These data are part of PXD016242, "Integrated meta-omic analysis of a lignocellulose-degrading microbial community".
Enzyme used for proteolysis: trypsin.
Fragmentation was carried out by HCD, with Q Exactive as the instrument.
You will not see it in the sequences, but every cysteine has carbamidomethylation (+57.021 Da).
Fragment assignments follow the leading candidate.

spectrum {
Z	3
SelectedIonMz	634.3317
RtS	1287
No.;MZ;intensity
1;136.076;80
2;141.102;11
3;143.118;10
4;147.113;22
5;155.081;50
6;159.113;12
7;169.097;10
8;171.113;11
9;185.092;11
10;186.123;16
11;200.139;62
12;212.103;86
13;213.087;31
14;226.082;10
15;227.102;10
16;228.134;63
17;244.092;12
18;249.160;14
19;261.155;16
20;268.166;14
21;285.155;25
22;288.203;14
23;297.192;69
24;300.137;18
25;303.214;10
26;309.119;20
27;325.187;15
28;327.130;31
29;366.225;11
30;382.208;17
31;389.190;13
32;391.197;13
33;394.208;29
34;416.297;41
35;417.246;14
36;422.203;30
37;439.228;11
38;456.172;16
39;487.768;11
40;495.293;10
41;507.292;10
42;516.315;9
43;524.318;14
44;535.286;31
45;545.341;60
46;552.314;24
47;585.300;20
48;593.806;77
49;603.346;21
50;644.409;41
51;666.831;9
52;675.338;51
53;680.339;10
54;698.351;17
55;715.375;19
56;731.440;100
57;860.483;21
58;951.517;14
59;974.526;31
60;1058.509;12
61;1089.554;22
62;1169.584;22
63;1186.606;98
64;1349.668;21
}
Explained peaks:
- 731.44: y6
- 1186.61: y10
- 212.10: b3
- 136.08: imm(Y)
- 593.81: y10^2
- 297.19: a4
- 228.13: int LN
- 200.14: y3-NH3^2
- 545.34: y4
- 675.34: y11^2
- 155.08: b2
- 644.41: y5
- 416.30: y3
- 213.09: int PD
- 327.13: int PDN
- 535.29: b6-NH3
- 974.53: y8
- 422.20: b5-NH3
- 285.16: int GLN
- 552.31: b6
- 1169.58: y10-NH3
- 147.11: y1
- 1089.55: y9
- 860.48: y7
- 1349.67: y11
- 715.38: b7
- 698.35: b7-NH3
- 382.21: int PGLN
- 456.17: int PDNE
- 325.19: b4
- 268.17: int PGL
- 524.32: a6
- 391.20: int NIY
- 244.09: int NE
- 171.11: int GL
- 487.77: y8^2
- 366.23: y6^2
- 439.23: b5
- 185.09: int PD-CO
- 495.29: int PGLNI
- 226.08: int NE-H2O
- 143.12: int GL-CO
- 303.21: y2
Plausible peptides: {"GPGLNIYPDNESVELRK": "99%"}
Theoretical neutral mass: 1899.9690 Da; Backbone bonds with an ion: 15 of 16; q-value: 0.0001; Taxon: Acetivibrio thermocellus